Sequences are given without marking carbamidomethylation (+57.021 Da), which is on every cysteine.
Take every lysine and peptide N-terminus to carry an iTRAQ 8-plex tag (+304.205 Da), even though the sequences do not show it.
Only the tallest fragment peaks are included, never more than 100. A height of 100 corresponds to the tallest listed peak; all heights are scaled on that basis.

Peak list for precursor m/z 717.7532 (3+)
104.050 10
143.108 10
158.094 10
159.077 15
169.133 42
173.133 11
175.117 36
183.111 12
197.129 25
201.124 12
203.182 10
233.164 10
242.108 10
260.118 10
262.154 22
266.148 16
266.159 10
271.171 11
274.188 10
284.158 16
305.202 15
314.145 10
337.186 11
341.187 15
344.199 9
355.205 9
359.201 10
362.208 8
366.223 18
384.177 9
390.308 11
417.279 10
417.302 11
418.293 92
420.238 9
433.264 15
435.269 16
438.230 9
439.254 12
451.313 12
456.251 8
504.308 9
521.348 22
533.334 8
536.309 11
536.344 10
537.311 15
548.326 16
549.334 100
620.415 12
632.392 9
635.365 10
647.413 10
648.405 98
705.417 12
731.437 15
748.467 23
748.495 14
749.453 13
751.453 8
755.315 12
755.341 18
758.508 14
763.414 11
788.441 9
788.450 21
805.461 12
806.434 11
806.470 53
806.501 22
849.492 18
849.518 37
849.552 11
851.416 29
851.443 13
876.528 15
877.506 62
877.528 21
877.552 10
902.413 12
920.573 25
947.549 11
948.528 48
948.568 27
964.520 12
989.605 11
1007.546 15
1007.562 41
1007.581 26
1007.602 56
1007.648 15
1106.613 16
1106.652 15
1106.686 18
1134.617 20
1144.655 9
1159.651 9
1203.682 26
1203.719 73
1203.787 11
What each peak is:
y1	175.117
y3	435.269
y4	536.309
y6	748.467
y7	849.518
y8	920.573
y9	1007.581
y10	1106.652
y11	1203.719
b1	418.293
b2	549.334
b3	648.405
b4	749.453
b5	806.470
b6	877.506
b7	948.568
b9	1144.655
y1-NH3	158.094
y2-NH3	271.171
y6-NH3++	366.223
b4-H2O	731.437
b5-H2O	788.450
a1	390.308
a2	521.348
a3	620.415
internal TG	159.077
internal PV-CO	169.133
internal VT-H2O	183.111
internal PV	197.129
internal VT	201.124
internal PVS-H2O	266.148
internal PVS	284.158
internal LTF	362.208
immonium M	104.050
Shortlist:
  LMVTGAAPVSATVLTFLR: high, 99%
PTMs: only the fixed ones; Molecular formula: C91[13C]7H167N24[15N]O26S; Intensity explained: 51%; Bond coverage: 15 of 17; Residues the ladder does not order: V13-L14, F16-L17

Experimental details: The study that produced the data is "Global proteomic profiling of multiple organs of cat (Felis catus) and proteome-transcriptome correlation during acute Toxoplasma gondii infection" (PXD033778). Origin (species): Felis catus. Conditions of this sample: time: 7 days post-infection. Proteolysis: trypsin. Tandem mass spectra were obtained on TripleTOF 5600.